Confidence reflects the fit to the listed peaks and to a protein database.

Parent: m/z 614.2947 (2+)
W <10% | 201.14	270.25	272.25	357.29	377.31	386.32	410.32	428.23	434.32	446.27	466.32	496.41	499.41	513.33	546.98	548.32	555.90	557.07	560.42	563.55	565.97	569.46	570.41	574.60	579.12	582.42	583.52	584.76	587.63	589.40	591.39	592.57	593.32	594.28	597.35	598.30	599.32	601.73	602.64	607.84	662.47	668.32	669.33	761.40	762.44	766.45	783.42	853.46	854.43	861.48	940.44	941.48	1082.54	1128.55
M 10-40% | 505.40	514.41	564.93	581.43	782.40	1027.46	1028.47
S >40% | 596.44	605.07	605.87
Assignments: y3 at 377.31, y4 at 434.32, y5 at 581.43, y6 at 668.32, y7 at 782.40, y8 at 853.46, y9 at 940.44, y10 at 1027.46, y10^2 at 514.41, y11 at 1128.55, y11^2 at 564.93, b2 at 201.14, b5 at 446.27, b6 at 560.42, y10-H2O^2 at 505.40, b3-H2O at 270.25, b4-H2O at 357.29, b5-H2O at 428.23, precursor-H2O^2 at 605.07, y6 isotope at 669.33, y7 isotope at 783.42, y8 isotope at 854.43, y9 isotope at 941.48, y10 isotope at 1028.47
Likeliest peptide: VTSSANSFGTEK (0.99)
Modified residues: none; Molecular formula: C51H82N14O21; Monoisotopic mass: 1226.5779 Da; Mass error: -2.5 ppm; Measured neutral mass: 1226.575 Da; Residues whose order the peaks leave open: T10-K12

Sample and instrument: In terms of species, the sample is from Magallana gigas. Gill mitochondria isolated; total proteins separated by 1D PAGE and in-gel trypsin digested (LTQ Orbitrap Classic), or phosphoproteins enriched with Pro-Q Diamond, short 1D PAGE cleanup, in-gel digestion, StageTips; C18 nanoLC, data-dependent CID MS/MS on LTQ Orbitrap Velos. The enzyme used for digestion was trypsin. Fragments were measured at unit resolution, so match them within 0.5 m/z.